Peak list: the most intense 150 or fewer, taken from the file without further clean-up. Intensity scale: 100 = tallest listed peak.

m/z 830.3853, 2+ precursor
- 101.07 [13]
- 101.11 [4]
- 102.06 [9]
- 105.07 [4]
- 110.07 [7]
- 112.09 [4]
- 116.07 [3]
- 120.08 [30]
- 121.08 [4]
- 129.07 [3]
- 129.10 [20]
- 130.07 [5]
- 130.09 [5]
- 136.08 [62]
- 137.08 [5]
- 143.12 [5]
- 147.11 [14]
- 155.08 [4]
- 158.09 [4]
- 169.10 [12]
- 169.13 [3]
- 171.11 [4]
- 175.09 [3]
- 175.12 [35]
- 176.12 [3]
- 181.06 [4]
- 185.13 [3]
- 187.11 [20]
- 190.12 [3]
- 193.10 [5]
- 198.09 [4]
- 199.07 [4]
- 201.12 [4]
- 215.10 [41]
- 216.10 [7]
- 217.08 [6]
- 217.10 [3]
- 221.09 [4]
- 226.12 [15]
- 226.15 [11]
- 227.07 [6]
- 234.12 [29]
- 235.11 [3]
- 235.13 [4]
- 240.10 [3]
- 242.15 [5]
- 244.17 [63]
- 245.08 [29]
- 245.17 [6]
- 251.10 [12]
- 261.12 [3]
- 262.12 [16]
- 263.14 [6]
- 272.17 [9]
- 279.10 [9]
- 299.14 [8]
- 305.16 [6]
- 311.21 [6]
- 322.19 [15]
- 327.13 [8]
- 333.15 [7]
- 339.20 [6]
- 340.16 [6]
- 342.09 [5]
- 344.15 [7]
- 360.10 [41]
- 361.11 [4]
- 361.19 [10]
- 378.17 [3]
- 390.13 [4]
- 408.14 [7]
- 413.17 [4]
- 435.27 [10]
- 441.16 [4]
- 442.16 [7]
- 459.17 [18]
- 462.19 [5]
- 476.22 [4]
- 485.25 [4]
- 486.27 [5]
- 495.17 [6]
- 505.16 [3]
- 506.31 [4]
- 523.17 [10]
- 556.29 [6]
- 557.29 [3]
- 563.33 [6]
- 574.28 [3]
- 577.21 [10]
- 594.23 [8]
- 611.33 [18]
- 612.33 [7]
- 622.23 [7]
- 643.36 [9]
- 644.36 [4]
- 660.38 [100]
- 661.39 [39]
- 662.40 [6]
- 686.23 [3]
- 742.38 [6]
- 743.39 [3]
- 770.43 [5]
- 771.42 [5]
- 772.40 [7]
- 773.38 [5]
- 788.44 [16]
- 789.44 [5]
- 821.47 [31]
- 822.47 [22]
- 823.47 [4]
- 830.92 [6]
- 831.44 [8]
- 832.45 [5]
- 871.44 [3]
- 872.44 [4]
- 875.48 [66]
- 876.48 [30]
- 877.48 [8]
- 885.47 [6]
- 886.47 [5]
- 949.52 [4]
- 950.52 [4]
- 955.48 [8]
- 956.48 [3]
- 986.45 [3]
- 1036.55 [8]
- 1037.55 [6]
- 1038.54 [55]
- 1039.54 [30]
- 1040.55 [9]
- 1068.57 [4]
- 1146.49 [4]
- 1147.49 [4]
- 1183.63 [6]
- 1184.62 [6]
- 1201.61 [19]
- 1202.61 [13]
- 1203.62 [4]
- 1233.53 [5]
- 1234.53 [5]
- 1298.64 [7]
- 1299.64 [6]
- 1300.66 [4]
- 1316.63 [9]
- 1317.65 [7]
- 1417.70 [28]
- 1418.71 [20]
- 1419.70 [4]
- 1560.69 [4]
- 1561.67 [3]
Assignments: 175.12 (y1 +R), 322.19 (y2 +F), 435.27 (y3 +L), 506.31 (y4 +A), 563.33 (y5 +G), 660.38 (y6 +P), 788.44 (y7 +Q), 875.48 (y8 +S), 1038.54 (y9 +Y), 1201.61 (y10 +Y), 1316.63 (y11 +D), 1560.69 (y13 +DE), 215.10 (b2 +VD), 344.15 (b3 +E), 459.17 (b4 +D), 622.23 (b5 +Y), 158.09 (y1-NH3), 305.16 (y2-NH3), 643.36 (y6-NH3), 771.42 (y7-NH3), 441.16 (b4-H2O), 187.11 (a2), 129.07 (GA internal), 155.08 (PG internal), 185.13 (AL internal), 198.09 (SQ-H2O internal), 216.10 (SQ internal), 217.08 (DE-CO internal), 226.12 (QP internal), 227.07 (DE-H2O internal), 242.15 (GAL internal), 245.08 (DE internal), 251.10 (YS internal), 279.10 (DY internal), 299.14 (YY-CO internal), 327.13 (YY internal), 339.20 (PGAL internal), 342.09 (DED-H2O internal), 360.10 (DED internal), 390.13 (EDY-H2O internal), 408.14 (EDY internal), 442.16 (DYY internal), 476.22 (YSQP internal), 523.17 (DEDY internal), 101.07 (immonium Q), 102.06 (immonium E), 112.09 (immonium R-NH3), 120.08 (immonium F), 136.08 (immonium Y), 121.08 (immonium F+i), 137.08 (immonium Y+i), 176.12 (y1+i), 361.11 (DED internal+i), 644.36 (y6-NH3+i), 661.39 (y6+i), 662.40 (y6+2i), 789.44 (y7+i), 876.48 (y8+i), 877.48 (y8+2i), 1039.54 (y9+i), 1040.55 (y9+2i), 1202.61 (y10+i), 1203.62 (y10+2i)
Top candidate: VDEDYYSQPGALFR, firm, 99%
PTMs: none
From protein: Catalase (katA, P0A324)
Position in protein: 418-431
Taxon: Bordetella bronchiseptica
Measured neutral mass: 1658.756 Da
Order not shown by the fragments: none
Probable second peptide in the scan: LSKDEQAIIQQSC(+57.02)DESVAYFR [z=3] - 201.12 (b2), 485.25 (y3), 556.29 (y4), 885.47 (b8), 986.45 (y8), 1146.49 (y9), 1233.53 (y10)

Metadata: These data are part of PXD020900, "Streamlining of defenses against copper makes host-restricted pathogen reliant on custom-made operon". The sample was prepared from Bordetella bronchiseptica. Experimental condition: material: cells; medium: Stainer-Scholte medium. Peptides were generated by digestion with trypsin. Acquired on Q Exactive.